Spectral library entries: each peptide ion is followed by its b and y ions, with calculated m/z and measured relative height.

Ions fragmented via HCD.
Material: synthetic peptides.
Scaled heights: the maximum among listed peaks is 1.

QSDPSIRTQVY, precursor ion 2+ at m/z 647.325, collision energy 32
• 182.081   0.160 y_1
• 216.098   0.090 b_2
• 281.150   0.060 y_2
• 331.125   0.070 b_3
• 482.267   0.060 y_8²⁺
• 507.254   0.020 b_9²⁺
• 556.788   0.040 b_10²⁺
• 666.357   0.130 y_5
• 779.441   0.070 y_6
• 866.473   0.120 y_7
• 885.442   0.030 b_8
• 963.526   1.000 y_8
• 1013.501   0.040 b_9
• 1078.553   0.170 y_9
• 1112.569   0.010 b_10
• 1165.585   0.080 y_10

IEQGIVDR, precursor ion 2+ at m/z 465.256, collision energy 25
• 175.119   0.060 y_1
• 243.134   0.580 b_2
• 290.146   0.120 y_2
• 344.193   0.230 y_6²⁺
• 371.193   0.120 b_3
• 389.214   0.270 y_3
• 408.714   0.060 y_7²⁺
• 428.214   0.040 b_4
• 502.298   0.070 y_4
• 541.298   0.030 b_5
• 559.320   0.560 y_5
• 687.378   1.000 y_6
• 816.421   0.300 y_7

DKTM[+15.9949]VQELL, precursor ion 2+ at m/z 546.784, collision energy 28
• 132.102   0.630 y_1
• 244.129   0.100 b_2
• 245.186   0.380 y_2
• 296.144   0.020 b_5²⁺
• 345.177   0.020 b_3
• 360.173   0.160 b_6²⁺
• 374.229   0.030 y_3
• 424.695   0.420 b_7²⁺
• 481.237   0.040 b_8²⁺
• 492.212   0.120 b_4
• 502.287   0.050 y_4
• 591.281   0.240 b_5
• 719.339   0.240 b_6
• 848.382   1.000 b_7
• 961.466   0.290 b_8

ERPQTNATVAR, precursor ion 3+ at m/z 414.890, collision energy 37
• 173.116   0.030 y_3²⁺
• 175.119   0.760 y_1
• 246.156   0.700 y_2
• 286.151   0.370 b_2
• 345.224   1.000 y_3
• 446.272   0.750 y_4
• 511.262   0.400 b_4
• 517.309   0.470 y_5
• 612.310   0.120 b_5
• 631.352   0.190 y_6
• 726.353   0.180 b_6
• 732.400   0.050 y_7
• 797.390   0.040 b_7

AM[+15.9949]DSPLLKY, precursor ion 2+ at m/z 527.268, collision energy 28
• 182.081   0.220 y_1
• 219.080   0.430 b_2
• 310.176   0.780 y_2
• 317.202   0.020 y_5²⁺
• 334.107   0.180 b_3
• 421.139   0.230 b_4
• 423.260   0.210 y_3
• 436.731   0.020 b_8²⁺
• 491.749   0.260 y_8²⁺
• 518.192   0.030 b_5
• 536.344   0.040 y_4
• 631.276   0.190 b_6
• 633.397   0.510 y_5
• 720.429   0.260 y_6
• 744.360   0.330 b_7
• 835.456   1.000 y_7
• 872.455   0.040 b_8
• 982.491   0.060 y_8

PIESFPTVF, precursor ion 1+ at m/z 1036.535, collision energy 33
• 166.086   0.070 y_1
• 211.144   0.530 b_2
• 265.155   0.210 y_2
• 340.187   0.910 b_3
• 427.219   0.860 b_4
• 463.255   1.000 y_4
• 574.287   0.260 b_5
• 610.324   0.140 y_5

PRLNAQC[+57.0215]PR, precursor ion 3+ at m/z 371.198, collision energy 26
• 136.589   0.050 y_2²⁺
• 175.119   0.200 y_1
• 184.126   0.010 b_3²⁺
• 216.605   0.030 y_3²⁺
• 241.148   0.250 b_4²⁺
• 254.161   0.340 b_2
• 272.172   0.710 y_2
• 276.666   0.230 b_5²⁺
• 280.634   0.020 y_4²⁺
• 340.696   0.100 b_6²⁺
• 367.245   0.090 b_3
• 420.711   0.010 b_7²⁺
• 432.202   1.000 y_3
• 481.288   0.610 b_4
• 507.767   0.080 y_8²⁺
• 552.325   0.370 b_5
• 560.261   0.310 y_4
• 631.298   0.080 y_5
• 680.384   0.160 b_6
• 745.341   0.010 y_6

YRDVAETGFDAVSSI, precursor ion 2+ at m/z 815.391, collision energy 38
• 132.102   0.200 y_1
• 219.134   0.320 y_2
• 306.166   0.050 y_3
• 320.172   0.050 b_2
• 435.199   0.120 b_3
• 446.712   0.040 b_8²⁺
• 534.267   0.090 b_4
• 577.759   0.030 b_10²⁺
• 605.304   0.170 b_5
• 734.347   0.390 b_6
• 835.394   0.150 b_7
• 892.416   0.350 b_8
• 1039.484   0.090 b_9
• 1154.511   1.000 b_10
• 1225.548   0.370 b_11
• 1324.617   0.060 b_12